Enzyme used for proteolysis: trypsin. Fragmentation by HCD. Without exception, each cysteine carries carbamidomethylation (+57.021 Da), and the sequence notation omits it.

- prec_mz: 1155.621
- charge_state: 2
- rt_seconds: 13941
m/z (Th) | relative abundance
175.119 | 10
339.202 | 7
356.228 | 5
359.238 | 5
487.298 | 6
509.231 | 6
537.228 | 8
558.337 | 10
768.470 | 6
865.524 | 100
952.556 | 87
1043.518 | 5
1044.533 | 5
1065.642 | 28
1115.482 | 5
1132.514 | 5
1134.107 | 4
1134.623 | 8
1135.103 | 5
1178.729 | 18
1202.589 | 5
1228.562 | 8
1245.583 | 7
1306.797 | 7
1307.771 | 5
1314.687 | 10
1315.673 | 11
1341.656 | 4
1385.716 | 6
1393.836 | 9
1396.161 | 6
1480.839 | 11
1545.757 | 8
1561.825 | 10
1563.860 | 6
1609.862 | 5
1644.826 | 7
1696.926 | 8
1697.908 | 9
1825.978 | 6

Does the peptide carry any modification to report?
Yes, the peptide bears carbamylation on the N-terminus.

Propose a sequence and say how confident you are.
[Carbamyl]-KALEESESSQLISPPLAQAIR
Confidence in the match: firm

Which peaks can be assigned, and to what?
* 175.119 = y1
* 339.202 = b3-NH3
* 356.228 = b3
* 359.238 = y3
* 487.298 = y4
* 558.337 = y5
* 768.470 = y7
* 865.524 = y8
* 952.556 = y9
* 1065.642 = y10
* 1115.482 = b10-NH3
* 1132.514 = b10
* 1178.729 = y11
* 1228.562 = b11-NH3
* 1245.583 = b11
* 1306.797 = y12
* 1341.656 = b12-NH3
* 1393.836 = y13
* 1480.839 = y14
* 1609.862 = y15
* 1696.926 = y16
* 1825.978 = y17